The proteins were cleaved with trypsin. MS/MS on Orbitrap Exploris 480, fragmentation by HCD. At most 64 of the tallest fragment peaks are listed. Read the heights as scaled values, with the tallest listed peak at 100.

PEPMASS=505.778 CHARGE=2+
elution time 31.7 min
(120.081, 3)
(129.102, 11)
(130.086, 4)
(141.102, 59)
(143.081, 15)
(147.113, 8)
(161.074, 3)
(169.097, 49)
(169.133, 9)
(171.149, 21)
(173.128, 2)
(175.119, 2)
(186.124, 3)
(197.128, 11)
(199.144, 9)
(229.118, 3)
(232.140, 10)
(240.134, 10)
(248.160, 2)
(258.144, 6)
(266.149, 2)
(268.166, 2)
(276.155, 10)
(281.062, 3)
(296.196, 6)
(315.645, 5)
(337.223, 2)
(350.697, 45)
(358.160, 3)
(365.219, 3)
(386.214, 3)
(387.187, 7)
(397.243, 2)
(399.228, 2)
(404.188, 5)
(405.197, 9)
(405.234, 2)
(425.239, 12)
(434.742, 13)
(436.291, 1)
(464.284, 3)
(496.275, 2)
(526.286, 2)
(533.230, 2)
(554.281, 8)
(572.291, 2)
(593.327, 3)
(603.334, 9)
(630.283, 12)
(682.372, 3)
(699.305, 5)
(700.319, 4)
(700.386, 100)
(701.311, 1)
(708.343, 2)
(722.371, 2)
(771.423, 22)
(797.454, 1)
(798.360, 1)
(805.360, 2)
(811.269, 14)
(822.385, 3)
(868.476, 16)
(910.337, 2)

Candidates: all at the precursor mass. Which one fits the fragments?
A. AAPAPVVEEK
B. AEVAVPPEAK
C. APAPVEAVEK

A fits best.

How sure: very strong, 99%
Fragment assignments:
147.113: y1
276.155: y2
405.197: y3
603.334: y5
700.386: y6
350.697: y6 2+
771.423: y7
386.214: y7 2+
868.476: y8
434.742: y8 2+
143.081: b2
240.134: b3
129.102: y1-H2O
130.086: y1-NH3
258.144: y2-H2O
387.187: y3-H2O
682.372: y6-H2O
141.102: int AP-CO
169.097: int AP
169.133: int PV-CO
171.149: int VV-CO
197.128: int PV
199.144: int VV
229.118: int VE
266.149: int PAP
268.166: int APV
296.196: int PVV
358.160: int VEE
365.219: int PAPV
425.239: int PVVE
464.284: int PAPVV
554.281: int PVVEE
593.327: int PAPVVE